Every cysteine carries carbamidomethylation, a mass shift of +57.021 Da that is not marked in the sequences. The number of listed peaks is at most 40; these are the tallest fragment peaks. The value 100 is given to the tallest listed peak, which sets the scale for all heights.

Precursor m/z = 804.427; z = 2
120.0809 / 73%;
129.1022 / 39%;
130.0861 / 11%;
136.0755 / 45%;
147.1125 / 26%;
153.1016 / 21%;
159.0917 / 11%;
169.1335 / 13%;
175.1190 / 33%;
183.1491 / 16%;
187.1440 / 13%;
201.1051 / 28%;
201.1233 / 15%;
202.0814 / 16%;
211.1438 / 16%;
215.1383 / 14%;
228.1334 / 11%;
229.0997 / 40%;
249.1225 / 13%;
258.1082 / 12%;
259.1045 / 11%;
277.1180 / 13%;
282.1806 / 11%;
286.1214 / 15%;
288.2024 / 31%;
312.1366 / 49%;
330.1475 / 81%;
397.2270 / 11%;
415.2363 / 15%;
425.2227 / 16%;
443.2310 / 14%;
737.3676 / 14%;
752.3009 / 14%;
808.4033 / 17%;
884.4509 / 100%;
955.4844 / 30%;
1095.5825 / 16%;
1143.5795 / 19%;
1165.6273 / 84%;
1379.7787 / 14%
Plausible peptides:
1. PMTLPLAPGTSFFTK: fairly high, 90%
Molecular formula: C76H118N16O20S | Monoisotopic mass: 1606.8429 Da | Share of listed intensity explained: 66% | Bonds covered: 6 of 14 | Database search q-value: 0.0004 | Organism: Mus musculus | Stretches of unproven order: P1-M2, P5-L6, P8-T14
Peak identities: 884.4509 = y8; 1165.6273 = y11; 330.1475 = b3; 120.0809 = F immonium; 312.1366 = b3-H2O; 229.0997 = b2; 129.1022 = y1-H2O; 955.4844 = y9; 201.1051 = a2; 147.1125 = y1; 425.2227 = b4-H2O; 183.1491 = internal LP-CO; 211.1438 = internal LP; 415.2363 = a4; 215.1383 = internal TL; 443.2310 = b4; 187.1440 = internal TL-CO; 249.1225 = internal FT; 130.0861 = y1-NH3; 282.1806 = internal PLA

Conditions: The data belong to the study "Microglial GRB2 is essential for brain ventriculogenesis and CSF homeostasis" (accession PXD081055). Species: Mus musculus. Proteolytic enzyme: trypsin. Run on Q Exactive Plus, fragmented with HCD.